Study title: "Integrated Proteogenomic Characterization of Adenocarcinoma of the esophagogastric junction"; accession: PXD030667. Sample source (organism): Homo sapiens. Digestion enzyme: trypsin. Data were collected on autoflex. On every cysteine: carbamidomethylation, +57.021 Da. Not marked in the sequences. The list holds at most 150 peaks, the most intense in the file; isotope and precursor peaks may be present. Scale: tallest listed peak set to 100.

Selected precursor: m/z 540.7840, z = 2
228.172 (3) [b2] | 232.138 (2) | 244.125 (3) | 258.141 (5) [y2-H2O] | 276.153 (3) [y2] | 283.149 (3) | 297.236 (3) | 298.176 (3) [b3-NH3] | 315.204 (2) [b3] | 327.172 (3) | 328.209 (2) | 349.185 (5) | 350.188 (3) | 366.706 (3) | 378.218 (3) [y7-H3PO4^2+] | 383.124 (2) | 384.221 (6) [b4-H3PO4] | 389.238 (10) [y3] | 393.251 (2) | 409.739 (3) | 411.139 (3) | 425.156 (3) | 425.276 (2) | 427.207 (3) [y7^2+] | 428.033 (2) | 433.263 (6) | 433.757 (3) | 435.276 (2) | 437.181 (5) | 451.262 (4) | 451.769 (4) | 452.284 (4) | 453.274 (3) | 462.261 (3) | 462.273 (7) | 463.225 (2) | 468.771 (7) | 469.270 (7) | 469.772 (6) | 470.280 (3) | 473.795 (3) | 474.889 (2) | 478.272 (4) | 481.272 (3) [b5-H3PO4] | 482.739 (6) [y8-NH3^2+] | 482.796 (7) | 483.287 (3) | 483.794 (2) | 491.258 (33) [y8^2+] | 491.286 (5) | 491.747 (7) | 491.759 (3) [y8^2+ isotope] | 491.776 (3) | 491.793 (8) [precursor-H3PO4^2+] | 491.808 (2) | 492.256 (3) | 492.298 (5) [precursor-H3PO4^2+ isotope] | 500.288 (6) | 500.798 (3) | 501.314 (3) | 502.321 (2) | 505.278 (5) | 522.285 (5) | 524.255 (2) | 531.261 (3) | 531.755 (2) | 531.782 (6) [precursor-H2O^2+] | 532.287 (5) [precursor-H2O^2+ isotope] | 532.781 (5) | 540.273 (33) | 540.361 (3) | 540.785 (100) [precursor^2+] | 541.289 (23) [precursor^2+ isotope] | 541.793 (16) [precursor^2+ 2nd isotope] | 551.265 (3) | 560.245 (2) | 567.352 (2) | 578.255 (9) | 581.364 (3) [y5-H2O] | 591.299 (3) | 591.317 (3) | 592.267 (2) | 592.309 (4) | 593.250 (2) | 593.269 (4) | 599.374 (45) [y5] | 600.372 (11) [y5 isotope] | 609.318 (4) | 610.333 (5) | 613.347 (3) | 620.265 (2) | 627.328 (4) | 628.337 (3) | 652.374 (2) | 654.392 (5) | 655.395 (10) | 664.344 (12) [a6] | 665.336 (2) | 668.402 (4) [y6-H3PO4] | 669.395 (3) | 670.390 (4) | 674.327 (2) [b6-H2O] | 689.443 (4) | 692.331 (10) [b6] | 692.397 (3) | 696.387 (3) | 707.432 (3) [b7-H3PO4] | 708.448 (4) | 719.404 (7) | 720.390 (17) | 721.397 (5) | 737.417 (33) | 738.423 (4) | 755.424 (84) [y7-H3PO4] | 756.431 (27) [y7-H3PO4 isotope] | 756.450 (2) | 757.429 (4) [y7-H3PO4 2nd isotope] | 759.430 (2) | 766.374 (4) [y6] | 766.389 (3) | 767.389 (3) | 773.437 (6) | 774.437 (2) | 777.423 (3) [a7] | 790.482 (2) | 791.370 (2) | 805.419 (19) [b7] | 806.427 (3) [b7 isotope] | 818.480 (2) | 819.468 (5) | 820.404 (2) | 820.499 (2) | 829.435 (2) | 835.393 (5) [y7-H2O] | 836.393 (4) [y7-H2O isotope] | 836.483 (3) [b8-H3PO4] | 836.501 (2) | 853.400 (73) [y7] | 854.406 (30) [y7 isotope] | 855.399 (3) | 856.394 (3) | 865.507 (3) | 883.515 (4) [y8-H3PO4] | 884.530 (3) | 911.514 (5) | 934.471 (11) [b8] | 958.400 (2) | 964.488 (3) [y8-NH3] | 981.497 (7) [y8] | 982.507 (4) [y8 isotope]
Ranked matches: {"VKSS[Phospho]PLIEK": "high, 99%"}
Mods: phosphorylation on S4 | Elemental formula: C45H82N11O17P | Monoisotopic mass: 1079.5628 Da | Precursor mass error: -8.6 ppm | Explained intensity: 59% | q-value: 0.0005 | Organism: Homo sapiens | Neutral mass: 1079.553 Da